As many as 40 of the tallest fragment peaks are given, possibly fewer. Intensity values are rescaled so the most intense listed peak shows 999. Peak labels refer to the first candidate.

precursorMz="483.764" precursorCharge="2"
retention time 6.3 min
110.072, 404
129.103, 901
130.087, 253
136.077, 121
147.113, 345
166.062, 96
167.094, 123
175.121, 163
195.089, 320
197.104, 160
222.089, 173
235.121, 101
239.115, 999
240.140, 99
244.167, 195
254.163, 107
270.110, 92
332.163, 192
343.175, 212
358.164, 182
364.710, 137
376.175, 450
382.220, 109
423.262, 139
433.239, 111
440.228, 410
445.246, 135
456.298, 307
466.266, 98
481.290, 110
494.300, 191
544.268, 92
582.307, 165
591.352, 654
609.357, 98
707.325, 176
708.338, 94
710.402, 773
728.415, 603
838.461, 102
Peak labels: 147.113: y(1) +K | 423.262: y(3) +YL | 494.300: y(4) +A | 591.352: y(5) +P | 728.415: y(6) +H | 364.710: y(6)^2 | 433.239: y(7)^2 +H | 239.115: b(2) +TH | 376.175: b(3) +H | 544.268: b(5) +PA | 707.325: b(6) +Y | 129.103: y(1)-18 | 130.087: y(1)-17 | 358.164: b(3)-18 | 235.121: internal-HP | 332.163: internal-PAY | 445.246: internal-PAYL | 110.072: immonium H | 136.077: immonium Y
Sequences that fit:
1. THHPAYLK, very high
Modified residues: none
Matched intensity: 61%
Cleavages seen: 7 of 7
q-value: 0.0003
From protein: asparagine synthase (glutamine-hydrolyzing) (DEACI_2460, A0A8S0WZ31)
Species: Acididesulfobacillus acetoxydans
Neutral mass: 965.513 Da

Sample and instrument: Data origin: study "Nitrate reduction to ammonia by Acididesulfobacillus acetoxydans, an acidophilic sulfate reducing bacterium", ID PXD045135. Sample: Acididesulfobacillus acetoxydans. Experimental condition: strain: DSM 29876; material: cells; medium: anoxic basal medium with glycerol and yeast extract; time: mid-exponential phase; treatment: sulfate as electron acceptor (20 mM sulfate). Proteolysis was carried out with trypsin. The instrument was Orbitrap Exploris 480, and the fragmentation method was HCD.